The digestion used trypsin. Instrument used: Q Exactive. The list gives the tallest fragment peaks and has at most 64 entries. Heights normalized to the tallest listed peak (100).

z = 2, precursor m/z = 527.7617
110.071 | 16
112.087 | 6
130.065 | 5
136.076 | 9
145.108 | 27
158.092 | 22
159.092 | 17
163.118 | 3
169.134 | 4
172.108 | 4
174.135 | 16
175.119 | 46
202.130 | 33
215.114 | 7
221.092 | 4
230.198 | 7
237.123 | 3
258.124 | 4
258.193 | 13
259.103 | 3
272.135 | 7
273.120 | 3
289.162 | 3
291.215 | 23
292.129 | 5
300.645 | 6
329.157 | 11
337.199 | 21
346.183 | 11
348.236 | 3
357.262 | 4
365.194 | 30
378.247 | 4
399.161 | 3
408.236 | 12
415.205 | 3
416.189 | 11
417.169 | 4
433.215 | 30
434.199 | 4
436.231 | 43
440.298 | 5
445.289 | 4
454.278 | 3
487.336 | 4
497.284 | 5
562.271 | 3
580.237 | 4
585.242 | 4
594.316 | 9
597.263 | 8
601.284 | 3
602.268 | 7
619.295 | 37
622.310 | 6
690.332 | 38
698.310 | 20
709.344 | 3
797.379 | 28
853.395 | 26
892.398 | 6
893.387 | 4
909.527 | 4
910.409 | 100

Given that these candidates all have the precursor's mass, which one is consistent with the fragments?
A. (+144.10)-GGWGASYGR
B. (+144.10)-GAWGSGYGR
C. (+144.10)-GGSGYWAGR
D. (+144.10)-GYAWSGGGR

D: (+144.10)-GYAWSGGGR. Matched b and y fragment ions: 3 for A, 3 for B, 5 for C and 12 for D.

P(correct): 0.99
Matched peaks: imm(R-NH3) at 112.087; imm(Y) at 136.076; cleaved tag at 145.108; y1-NH3 at 158.092; imm(W) at 159.092; a1 at 174.135; y1 at 175.119; b1 at 202.130; y2-NH3 at 215.114; internal AW at 258.124; internal SGGG at 259.103; y3-NH3 at 272.135; y3 at 289.162; y4-NH3 at 329.157; a2 at 337.199; y4 at 346.183; b2 at 365.194; a3 at 408.236; y5-H2O at 415.205; y5-NH3 at 416.189; y5 at 433.215; b3 at 436.231; a4 at 594.316; y6-H2O at 601.284; y6-NH3 at 602.268; y6 at 619.295; b4 at 622.310; y7 at 690.332; b5 at 709.344; y8 at 853.395